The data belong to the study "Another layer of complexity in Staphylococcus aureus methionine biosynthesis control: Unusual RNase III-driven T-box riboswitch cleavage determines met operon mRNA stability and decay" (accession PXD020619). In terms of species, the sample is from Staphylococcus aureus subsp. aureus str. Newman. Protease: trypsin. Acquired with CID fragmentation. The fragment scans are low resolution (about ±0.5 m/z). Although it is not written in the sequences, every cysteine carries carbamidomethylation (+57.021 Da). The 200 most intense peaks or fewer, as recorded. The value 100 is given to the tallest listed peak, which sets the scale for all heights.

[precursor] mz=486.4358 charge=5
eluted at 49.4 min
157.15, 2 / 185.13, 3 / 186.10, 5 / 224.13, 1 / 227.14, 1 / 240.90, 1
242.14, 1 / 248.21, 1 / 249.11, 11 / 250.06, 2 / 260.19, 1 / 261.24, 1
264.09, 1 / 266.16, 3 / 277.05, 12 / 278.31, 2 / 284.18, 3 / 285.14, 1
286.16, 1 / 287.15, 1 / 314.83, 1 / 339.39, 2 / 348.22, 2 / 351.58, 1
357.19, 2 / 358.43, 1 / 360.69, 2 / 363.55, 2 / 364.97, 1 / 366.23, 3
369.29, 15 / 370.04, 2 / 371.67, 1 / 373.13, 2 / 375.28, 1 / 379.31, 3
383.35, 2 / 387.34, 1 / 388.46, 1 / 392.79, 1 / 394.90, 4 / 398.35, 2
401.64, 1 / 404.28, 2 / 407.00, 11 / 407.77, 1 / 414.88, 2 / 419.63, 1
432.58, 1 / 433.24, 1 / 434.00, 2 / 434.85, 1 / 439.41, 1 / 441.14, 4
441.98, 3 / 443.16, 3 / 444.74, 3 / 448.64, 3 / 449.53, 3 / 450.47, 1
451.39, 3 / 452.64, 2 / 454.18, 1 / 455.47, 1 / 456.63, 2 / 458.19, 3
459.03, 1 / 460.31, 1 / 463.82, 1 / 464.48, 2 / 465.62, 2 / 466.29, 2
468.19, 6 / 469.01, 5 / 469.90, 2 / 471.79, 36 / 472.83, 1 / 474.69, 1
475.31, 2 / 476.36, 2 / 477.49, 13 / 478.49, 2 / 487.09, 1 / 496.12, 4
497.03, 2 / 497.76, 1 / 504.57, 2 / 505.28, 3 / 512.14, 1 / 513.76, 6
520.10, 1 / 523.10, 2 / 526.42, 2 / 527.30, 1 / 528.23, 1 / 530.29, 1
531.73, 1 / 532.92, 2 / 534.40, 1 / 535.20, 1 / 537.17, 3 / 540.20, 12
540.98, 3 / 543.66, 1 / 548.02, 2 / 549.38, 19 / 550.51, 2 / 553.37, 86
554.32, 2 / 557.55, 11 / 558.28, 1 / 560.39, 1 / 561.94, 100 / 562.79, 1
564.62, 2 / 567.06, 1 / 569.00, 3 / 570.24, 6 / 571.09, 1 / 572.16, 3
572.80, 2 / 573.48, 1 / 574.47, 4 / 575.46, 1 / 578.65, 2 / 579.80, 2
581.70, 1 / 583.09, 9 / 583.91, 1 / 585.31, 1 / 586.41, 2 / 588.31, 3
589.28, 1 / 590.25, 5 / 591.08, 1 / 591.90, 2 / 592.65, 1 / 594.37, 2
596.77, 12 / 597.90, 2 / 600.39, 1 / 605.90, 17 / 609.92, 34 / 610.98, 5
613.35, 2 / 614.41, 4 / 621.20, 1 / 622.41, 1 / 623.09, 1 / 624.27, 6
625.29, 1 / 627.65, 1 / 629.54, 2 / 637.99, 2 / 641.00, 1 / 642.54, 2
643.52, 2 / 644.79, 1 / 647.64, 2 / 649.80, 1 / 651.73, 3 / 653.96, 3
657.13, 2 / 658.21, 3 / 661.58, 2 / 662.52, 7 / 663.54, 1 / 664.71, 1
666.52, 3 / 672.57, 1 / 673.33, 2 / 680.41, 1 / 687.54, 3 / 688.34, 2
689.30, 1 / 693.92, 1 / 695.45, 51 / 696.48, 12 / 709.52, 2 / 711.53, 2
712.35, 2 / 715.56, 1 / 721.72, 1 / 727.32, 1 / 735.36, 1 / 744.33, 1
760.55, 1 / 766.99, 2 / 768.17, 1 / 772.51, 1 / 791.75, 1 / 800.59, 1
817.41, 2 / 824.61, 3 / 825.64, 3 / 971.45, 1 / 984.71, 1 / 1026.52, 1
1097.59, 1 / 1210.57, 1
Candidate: AIVAHCEDNSLIYGGAMHEGKR, 99%
Elemental formula: C102H162N32O33S2
Calculated mass: 2427.1423 Da
Precursor error: +0.1 ppm
From protein: Dihydroorotase (pyrC, P65905)
Position in protein: 173-194
Taxon: Staphylococcus aureus
Observed mass: 2427.143 Da
Residues whose order the peaks leave open: A1-I2, A4-E7, D8-S10, G14-R22
Interpreted peaks:
y10^2	553.37
y9^2	471.79
y11^2	609.92
b10^2	549.38
b11^2	605.90
b10-18^2	540.20
b11-18^2	596.77
y11^3	407.00
b12^2	662.52
y15^2	824.61
y12^2	666.52
b2	185.13
b3-18	266.16
b3	284.18